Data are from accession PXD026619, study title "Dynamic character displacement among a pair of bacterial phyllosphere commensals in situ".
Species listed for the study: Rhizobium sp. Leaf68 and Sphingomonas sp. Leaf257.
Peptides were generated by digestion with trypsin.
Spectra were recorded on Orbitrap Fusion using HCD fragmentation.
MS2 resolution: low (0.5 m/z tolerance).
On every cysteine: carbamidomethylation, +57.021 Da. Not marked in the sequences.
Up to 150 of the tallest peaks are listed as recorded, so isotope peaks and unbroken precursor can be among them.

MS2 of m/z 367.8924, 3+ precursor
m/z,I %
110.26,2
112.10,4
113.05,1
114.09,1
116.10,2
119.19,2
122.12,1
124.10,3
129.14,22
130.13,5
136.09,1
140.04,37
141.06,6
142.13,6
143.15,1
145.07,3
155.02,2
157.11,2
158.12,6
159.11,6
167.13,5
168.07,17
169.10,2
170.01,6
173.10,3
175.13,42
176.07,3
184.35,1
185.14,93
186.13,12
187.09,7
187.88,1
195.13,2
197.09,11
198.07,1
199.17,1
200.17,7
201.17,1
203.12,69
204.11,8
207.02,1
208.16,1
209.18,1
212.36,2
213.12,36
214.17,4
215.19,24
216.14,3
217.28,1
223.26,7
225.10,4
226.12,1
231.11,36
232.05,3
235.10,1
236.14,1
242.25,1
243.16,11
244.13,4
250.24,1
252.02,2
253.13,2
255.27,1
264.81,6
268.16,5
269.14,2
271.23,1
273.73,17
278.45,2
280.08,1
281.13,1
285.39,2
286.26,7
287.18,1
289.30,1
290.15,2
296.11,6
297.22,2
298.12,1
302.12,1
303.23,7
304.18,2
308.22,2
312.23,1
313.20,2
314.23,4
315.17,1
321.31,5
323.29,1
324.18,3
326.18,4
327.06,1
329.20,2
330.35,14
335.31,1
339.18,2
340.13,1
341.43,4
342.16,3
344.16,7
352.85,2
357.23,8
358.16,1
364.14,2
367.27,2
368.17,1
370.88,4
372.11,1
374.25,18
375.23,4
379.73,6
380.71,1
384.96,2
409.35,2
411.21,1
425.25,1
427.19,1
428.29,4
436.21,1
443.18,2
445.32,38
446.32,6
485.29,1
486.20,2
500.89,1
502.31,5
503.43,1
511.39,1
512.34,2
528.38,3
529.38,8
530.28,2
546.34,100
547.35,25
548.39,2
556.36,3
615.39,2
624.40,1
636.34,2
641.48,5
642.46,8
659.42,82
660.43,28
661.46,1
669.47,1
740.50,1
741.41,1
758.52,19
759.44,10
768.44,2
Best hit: TEIVITAAKR (99%)
Formula: C48H88N14O15
Intensity explained: 51%
Neutral mass: 1100.655 Da
Ion assignments: 175.13 y1, 203.12 a2, 213.12 b2-H2O, 231.11 b2, 273.73 y5^2+, 303.23 y2, 326.18 b3-H2O, 330.35 y6^2+, 344.16 b3, 374.25 y3, 375.23 y3 M+1, 379.73 y7^2+, 443.18 b4, 445.32 y4, 446.32 y4 M+1, 546.34 y5, 547.35 y5 M+1, 556.36 b5, 659.42 y6, 660.43 y6 M+1, 758.52 y7, 759.44 y7 M+1